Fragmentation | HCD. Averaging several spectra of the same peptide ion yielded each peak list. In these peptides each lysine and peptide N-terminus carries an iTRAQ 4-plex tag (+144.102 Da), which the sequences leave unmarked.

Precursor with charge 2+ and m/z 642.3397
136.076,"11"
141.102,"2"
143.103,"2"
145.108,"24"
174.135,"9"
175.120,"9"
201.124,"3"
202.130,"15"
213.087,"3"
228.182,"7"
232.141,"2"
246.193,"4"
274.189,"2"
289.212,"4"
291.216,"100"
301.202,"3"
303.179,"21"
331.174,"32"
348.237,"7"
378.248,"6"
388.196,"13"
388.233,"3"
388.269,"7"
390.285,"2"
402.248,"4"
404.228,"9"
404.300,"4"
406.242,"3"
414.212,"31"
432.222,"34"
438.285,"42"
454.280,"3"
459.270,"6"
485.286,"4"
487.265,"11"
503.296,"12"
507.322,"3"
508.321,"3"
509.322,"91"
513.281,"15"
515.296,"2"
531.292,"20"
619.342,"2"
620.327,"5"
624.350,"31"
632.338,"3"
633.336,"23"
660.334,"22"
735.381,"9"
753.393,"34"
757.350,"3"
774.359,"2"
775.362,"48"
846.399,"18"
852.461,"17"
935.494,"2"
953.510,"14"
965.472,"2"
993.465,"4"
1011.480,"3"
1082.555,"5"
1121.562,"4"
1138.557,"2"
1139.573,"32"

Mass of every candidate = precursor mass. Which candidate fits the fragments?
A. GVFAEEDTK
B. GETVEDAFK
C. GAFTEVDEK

Option B. Per candidate, the matched b and y ions number 5 for A, 16 for B and 5 for C.

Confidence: near certain
Fragment assignments: {"y1": 291.216, "y2": 438.285, "y3": 509.322, "y4": 624.350, "y5": 753.393, "y6": 852.461, "y7": 953.510, "y8": 1082.555, "b1": 202.130, "b2": 331.174, "b3": 432.222, "b4": 531.292, "b5": 660.334, "b6": 775.362, "b7": 846.399, "b8": 993.465, "y1-NH3": 274.189, "y5-H2O": 735.381, "y7-H2O": 935.494, "b3-H2O": 414.212, "b4-H2O": 513.281, "b6-H2O": 757.350, "a1": 174.135, "a2": 303.179, "a3": 404.228, "a4": 503.296, "a5": 632.338, "a8": 965.472, "p-H2O^2": 633.336, "internal TV": 201.124, "intact tag": 145.108}